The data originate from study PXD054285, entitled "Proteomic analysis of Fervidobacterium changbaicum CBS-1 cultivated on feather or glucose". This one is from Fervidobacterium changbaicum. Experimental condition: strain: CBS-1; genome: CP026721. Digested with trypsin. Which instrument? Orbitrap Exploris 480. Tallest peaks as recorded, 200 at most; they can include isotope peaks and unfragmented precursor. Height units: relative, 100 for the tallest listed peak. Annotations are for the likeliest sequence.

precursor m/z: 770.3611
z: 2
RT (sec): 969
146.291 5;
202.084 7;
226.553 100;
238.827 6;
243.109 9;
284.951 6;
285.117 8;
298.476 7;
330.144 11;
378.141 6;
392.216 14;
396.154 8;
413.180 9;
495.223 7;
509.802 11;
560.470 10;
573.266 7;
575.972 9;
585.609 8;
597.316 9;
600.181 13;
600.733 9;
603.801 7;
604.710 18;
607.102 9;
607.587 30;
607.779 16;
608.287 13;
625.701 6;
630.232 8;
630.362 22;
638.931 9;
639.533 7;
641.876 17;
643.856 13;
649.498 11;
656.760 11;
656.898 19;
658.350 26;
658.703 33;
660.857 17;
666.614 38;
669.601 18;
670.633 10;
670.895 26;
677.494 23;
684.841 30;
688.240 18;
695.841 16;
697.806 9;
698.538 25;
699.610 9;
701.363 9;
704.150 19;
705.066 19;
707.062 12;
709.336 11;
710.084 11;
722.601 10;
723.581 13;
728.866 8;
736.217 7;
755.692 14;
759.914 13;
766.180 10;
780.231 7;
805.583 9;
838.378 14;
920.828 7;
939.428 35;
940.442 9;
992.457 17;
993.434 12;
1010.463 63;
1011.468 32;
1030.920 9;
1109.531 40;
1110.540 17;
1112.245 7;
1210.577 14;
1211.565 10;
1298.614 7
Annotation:
* 392.22 = y4
* 709.34 = y7 +TTD
* 838.38 = y8 +E
* 939.43 = y9 +T
* 1010.46 = y10 +A
* 1109.53 = y11 +V
* 1210.58 = y12 +T
* 243.11 = b3 +AGN
* 330.14 = b4 +S
* 992.46 = y10-18
* 993.43 = y10-17
* 413.18 = b5-18
* 1011.47 = y10 13C
* 1110.54 = y11 13C
Peptide call: AGNSTVATETTDSTGK (firm)
Elemental formula: C60H102N18O29
Error: +1.1 ppm
Share of listed intensity explained: 23%
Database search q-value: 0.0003
Protein match: Carboxypeptidase regulatory-like domain-containing protein (CBS1_04235, A0ABX5QRC4)
Organism: Fervidobacterium changbaicum
Order not shown by the fragments: A1-N3, T10-D12, S13-K16